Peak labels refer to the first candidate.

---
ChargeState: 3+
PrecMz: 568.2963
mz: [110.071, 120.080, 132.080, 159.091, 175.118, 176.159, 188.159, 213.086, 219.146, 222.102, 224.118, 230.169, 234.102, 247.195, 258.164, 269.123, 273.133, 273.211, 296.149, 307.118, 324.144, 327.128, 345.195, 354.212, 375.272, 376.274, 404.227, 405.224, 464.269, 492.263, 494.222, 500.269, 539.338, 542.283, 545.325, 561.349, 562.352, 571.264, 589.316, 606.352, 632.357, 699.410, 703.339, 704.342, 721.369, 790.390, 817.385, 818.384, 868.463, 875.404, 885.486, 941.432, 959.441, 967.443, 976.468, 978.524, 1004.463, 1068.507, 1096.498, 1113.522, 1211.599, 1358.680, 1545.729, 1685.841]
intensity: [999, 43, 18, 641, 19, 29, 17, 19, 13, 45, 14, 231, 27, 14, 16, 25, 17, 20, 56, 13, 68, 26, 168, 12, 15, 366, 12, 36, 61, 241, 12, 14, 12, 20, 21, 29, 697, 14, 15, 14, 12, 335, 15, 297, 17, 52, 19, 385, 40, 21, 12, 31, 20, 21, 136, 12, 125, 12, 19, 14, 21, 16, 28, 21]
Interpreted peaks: 376.274: y1 +K(+229.16), 562.352: y2 +W, 699.410: y3 +H, 885.486: y4 +W, 500.269: y5^2+ +N, 1358.680: y8 +FPD, 345.195: b1 +(+229.16)-D, 492.263: b2 +F, 589.316: b3 +P, 704.342: b4 +D, 818.384: b5 +N, 1004.463: b6 +W, 571.264: b7^2+ +H, 545.325: y2-17, 868.463: y4-17, 464.269: a2, 790.390: a5, 976.468: a6, 213.086: int(PD), 296.149: int(WH-28), 324.144: int(WH), 327.128: int(PDN), 110.071: immonium H, 120.080: immonium F, 159.091: immonium W, 230.169: intact tag
First choice: (+229.16)-DFPDNWHWK(+229.16)
Match probability: 99%
Modified residues: a TMT 6/10/11-plex tag on the N-terminus and a TMT 6/10/11-plex tag on K9
Calculated mass: 1701.8669 Da
Mass error: +0.1 ppm
Share of listed intensity explained: 87%
Backbone bonds with an ion: 8 of 8
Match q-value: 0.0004
Source protein: Uncharacterized protein (NEMVEDRAFT_v1g78986, A7RES2)
Organism: Nematostella vectensis
Order taken from the database: none

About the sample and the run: Sample organism: Nematostella vectensis. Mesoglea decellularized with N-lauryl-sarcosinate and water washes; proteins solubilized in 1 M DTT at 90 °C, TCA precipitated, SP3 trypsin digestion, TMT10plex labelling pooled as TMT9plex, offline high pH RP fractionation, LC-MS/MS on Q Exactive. Sample conditions: material: decellularized mesoglea (extracellular matrix). Cleaved with trypsin. Which instrument? Q Exactive.